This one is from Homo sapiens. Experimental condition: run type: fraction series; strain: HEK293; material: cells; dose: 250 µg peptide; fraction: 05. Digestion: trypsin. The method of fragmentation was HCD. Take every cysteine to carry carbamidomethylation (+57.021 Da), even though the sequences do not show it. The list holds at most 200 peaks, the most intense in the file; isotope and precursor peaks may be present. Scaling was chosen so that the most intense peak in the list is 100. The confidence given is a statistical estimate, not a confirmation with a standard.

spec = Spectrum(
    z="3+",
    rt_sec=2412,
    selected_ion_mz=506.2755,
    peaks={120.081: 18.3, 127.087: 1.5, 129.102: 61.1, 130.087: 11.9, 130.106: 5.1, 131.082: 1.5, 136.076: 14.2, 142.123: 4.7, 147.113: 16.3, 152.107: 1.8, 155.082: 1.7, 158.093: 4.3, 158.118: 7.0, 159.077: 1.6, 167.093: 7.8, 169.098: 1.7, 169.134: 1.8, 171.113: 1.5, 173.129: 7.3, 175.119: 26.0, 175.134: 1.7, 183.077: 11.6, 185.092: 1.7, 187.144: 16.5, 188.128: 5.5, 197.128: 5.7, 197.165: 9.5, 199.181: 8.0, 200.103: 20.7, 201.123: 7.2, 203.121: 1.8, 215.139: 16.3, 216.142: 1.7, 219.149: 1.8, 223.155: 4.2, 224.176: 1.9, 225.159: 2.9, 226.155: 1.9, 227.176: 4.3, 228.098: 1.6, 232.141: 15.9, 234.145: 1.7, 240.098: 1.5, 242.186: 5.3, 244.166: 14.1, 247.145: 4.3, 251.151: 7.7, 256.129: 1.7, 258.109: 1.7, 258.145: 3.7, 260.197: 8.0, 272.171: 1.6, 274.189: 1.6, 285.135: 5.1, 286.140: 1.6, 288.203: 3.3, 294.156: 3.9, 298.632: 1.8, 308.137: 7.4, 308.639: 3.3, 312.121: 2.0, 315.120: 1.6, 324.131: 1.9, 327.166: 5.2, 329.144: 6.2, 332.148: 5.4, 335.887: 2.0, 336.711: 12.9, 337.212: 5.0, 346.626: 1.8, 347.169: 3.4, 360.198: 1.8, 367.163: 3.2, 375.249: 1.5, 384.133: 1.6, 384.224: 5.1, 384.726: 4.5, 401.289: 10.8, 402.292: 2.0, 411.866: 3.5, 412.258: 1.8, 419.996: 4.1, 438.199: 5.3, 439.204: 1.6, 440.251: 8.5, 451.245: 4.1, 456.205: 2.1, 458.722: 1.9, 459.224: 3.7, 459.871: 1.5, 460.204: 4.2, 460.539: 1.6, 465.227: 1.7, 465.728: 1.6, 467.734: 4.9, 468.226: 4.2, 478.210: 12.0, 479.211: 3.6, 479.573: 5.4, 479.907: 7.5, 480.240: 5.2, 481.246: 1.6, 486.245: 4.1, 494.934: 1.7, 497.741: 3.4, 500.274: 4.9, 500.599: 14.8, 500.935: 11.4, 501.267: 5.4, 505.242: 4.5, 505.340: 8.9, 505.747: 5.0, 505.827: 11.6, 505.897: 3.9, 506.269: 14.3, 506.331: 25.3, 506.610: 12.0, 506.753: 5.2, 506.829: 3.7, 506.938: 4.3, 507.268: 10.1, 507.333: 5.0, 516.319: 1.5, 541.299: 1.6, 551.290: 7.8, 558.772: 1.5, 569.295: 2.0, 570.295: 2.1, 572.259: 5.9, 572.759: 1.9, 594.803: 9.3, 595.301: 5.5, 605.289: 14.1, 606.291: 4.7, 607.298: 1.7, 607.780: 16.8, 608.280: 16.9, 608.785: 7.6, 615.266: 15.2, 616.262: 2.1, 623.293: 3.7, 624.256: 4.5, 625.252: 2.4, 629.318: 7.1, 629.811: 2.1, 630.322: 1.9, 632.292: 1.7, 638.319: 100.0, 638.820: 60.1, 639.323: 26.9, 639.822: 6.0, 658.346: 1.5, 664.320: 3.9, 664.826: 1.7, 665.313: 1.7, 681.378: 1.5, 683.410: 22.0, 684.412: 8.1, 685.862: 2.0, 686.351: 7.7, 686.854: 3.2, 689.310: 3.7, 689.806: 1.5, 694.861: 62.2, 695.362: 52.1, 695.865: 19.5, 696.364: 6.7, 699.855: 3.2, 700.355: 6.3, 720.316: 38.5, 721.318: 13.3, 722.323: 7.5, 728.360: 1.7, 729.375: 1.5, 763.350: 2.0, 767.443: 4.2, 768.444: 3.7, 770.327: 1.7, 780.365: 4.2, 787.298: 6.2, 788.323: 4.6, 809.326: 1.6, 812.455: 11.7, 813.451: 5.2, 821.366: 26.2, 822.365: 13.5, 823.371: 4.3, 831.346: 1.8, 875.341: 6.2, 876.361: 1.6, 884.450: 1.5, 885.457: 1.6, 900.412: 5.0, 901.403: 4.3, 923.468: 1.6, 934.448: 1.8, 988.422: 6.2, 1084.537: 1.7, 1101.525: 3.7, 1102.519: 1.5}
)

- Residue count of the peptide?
  It has 13 residues.

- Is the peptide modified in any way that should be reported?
  No, there is none to report.

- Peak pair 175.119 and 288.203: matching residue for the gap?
  The residue mass of leucine or isoleucine (L/I) is 113.084, which matches the gap of 113.084.

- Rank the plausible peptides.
  KLSSAENDRDILR
Probability: 0.99

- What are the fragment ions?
  158.093 is y1-NH3, 175.119 is y1, 224.176 is b2-H2O, 225.159 is b2-NH3, 242.186 is b2, 288.203 is y2, 336.711 is y5 2+, 337.212 is y5 2+ isotope, 401.289 is y3, 402.292 is y3 isotope, 451.245 is y7 2+, 500.274 is parent-H2O 3+, 500.599 is parent-NH3 3+, 500.935 is parent-NH3 3+ isotope, 501.267 is parent-NH3 3+ 2nd isotope, 516.319 is y4, 551.290 is y9 2+, 558.772 is b10 2+, 594.803 is y10 2+, 595.301 is y10 2+ isotope, 629.318 is y11-H2O 2+, 629.811 is y11-NH3 2+, 638.319 is y11 2+, 638.820 is y11 2+ isotope, 639.323 is y11 2+ 2nd isotope, 639.822 is y11 2+ 3rd isotope, 686.351 is y12-NH3 2+, 686.854 is y12-NH3 2+ isotope, 694.861 is y12 2+, 695.362 is y12 2+ isotope, 695.865 is y12 2+ 2nd isotope, 696.364 is y12 2+ 3rd isotope, 1084.537 is y9-NH3

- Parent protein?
  Thyroid receptor-interacting protein 11 (TRIP11, Q15643), residues 321 to 333.

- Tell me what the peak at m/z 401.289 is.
  m/z 401.289 is assigned as y3, that is, the last 3 residues (ILR), charge 1+.

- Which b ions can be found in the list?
  b2 and b10.

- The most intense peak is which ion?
  Ion y11 2+ is the peak at m/z 638.319: the last 11 residues (SSAENDRDILR), charge 2+.